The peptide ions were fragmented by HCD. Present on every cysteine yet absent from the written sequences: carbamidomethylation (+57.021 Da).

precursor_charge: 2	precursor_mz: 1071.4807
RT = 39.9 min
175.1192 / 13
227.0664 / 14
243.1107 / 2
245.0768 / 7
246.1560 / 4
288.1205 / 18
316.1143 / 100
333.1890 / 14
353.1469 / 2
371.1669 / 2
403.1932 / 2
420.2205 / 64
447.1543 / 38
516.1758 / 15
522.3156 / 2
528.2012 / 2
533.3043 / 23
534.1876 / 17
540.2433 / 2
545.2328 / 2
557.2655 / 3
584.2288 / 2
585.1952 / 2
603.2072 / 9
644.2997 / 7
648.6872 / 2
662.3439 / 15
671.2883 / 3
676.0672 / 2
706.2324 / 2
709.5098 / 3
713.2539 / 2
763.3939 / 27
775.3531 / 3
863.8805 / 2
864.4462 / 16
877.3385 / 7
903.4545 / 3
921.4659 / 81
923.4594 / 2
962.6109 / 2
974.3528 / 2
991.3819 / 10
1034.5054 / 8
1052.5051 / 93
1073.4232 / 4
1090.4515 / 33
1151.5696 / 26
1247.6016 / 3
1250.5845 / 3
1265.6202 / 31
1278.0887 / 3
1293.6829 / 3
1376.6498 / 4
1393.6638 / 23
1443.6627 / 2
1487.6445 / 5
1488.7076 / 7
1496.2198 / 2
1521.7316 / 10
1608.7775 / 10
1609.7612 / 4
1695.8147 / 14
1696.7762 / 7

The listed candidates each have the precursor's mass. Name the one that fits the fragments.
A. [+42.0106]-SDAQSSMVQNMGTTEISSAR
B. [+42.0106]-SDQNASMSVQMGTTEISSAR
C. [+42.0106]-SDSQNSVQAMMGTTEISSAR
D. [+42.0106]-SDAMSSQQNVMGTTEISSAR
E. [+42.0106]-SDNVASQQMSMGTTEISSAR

D, that is, [+42.0106]-SDAMSSQQNVMGTTEISSAR. Matched b and y ion counts: 14 for A, 12 for B, 12 for C, 23 for D and 12 for E.

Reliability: very strong
Explained peaks: y1 at 175.1192, b2-H2O at 227.0664, int. QN at 243.1107, b2 at 245.0768, y2 at 246.1560, a3 at 288.1205, b3 at 316.1143, y3 at 333.1890, int. QQN at 371.1669, y4-NH3 at 403.1932, y4 at 420.2205, b4 at 447.1543, b5-H2O at 516.1758, y5 at 533.3043, b5 at 534.1876, b6-H2O at 603.2072, y6 at 662.3439, y7 at 763.3939, y8 at 864.4462, b8 at 877.3385, y9-H2O at 903.4545, y9 at 921.4659, b9-NH3 at 974.3528, b9 at 991.3819, y10-H2O at 1034.5054, y10 at 1052.5051, b10-NH3 at 1073.4232, b10 at 1090.4515, y11 at 1151.5696, y12-H2O at 1247.6016, y12 at 1265.6202, y13-NH3 at 1376.6498, y13 at 1393.6638, y14 at 1521.7316, y15 at 1608.7775, y16 at 1695.8147